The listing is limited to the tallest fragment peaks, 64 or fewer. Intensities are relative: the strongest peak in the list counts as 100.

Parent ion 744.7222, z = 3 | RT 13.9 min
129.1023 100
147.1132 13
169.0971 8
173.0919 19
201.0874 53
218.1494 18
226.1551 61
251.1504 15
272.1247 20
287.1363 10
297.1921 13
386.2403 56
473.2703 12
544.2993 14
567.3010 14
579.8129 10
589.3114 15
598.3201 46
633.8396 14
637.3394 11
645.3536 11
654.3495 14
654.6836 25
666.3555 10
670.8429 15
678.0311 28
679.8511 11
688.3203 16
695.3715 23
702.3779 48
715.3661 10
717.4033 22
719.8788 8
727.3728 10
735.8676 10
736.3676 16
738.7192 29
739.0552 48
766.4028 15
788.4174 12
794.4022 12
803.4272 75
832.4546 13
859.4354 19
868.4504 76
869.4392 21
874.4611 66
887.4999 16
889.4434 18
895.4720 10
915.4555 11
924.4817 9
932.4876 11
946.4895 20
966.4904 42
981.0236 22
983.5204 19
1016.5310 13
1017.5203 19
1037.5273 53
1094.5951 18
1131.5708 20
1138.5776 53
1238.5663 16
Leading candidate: AEAPKPAETAKTYATGTASPAAK (confidence 0.99)
Mods: none
Theoretical neutral mass: 2231.1434 Da
Precursor mass error: +0.6 ppm
Matched intensity: 75%
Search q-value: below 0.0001
Taxon: Cellulophaga lytica
Neutral mass: 2231.145 Da
Order not shown by the fragments: A1-E2, P6-E8, T9-A10, T17-A18, P20-A21
Fragment ions:
147.11 y1+
218.15 y2+
386.24 y4+
473.27 y5+
645.35 y7+
702.38 y8+
803.43 y9+
874.46 y10+
1037.53 y11+
1138.58 y12+
633.84 y13++
719.88 y15++
868.45 y18++
932.49 y19++
981.02 y20++
654.35 y20+++
1016.53 y21++
678.03 y21+++
201.09 b2+
272.12 b3+
794.40 b8+
966.49 b10+
1094.60 b11+
598.32 b12++
679.85 b13++
715.37 b14++
129.10 y1-H2O+
859.44 y18-H2O++
589.31 b12-H2O++
670.84 b13-H2O++
915.46 b19-NH3++
173.09 a2+
738.72 parent-H2O+++
739.06 parent-NH3+++
169.10 int. AP
226.16 int. PK
297.19 int. APK
654.68 y20+++ isotope

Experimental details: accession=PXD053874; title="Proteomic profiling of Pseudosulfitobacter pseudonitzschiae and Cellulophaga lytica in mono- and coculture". The study's record names Cellulophaga lytica and Pseudosulfitobacter pseudonitzschiae. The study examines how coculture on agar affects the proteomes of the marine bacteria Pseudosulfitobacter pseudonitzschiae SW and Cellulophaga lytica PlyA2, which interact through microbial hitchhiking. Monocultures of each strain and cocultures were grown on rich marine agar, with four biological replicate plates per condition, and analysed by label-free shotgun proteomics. Sample conditions: material: cells from agar colonies; medium: RMAR agar (1.2% agar). Proteins were digested with trypsin. Note that the data were acquired on Orbitrap Exploris 480 with HCD fragmentation.